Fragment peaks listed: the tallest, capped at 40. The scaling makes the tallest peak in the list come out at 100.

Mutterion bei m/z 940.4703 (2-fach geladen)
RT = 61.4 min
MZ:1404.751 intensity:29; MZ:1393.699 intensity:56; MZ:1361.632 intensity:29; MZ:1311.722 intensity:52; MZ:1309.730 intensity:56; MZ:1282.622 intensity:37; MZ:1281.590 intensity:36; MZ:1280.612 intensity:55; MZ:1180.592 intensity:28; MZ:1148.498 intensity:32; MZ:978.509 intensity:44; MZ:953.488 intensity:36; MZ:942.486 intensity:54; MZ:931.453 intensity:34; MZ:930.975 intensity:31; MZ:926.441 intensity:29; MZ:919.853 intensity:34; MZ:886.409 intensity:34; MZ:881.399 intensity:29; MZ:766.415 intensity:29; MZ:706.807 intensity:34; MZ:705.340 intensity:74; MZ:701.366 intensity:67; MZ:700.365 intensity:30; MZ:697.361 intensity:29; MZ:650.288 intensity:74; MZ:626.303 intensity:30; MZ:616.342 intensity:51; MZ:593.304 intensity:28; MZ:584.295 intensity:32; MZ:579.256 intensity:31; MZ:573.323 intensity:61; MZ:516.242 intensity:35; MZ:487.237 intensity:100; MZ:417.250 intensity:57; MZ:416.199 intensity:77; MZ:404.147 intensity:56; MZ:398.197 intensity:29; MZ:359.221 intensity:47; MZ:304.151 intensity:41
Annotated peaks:
- y3+ +IER, 417.250
- y5+ +QA, 616.342
- y11+, 1280.612
- y12+ +I, 1393.699
- y12++, 697.361
- b4+, 487.237
- b6+ +IT, 701.366
- b8-NH3+, 886.409
- parent-H2O++, 931.453
- internal LC(+71.04)Q, 416.199
Assignment: ALC(+71.04)QITDSTM(+15.99)LQAIER
Reliability: 90%
Modified residues: propionamide on C3 and oxidation on M10
Formula: C77H134N22O28S2
Share of listed intensity explained: 32%
Protein: Coatomer subunit gamma-1 (COPG1, Q9Y678)
Position in protein: 127-142
Order taken from the database: A1-Q4, D7-L11, Q12-A13, I14-R16

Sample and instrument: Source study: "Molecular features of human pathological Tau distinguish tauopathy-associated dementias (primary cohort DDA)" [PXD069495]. Taxon: Homo sapiens. Peptides were generated by digestion with trypsin. Instrument: timsTOF Pro.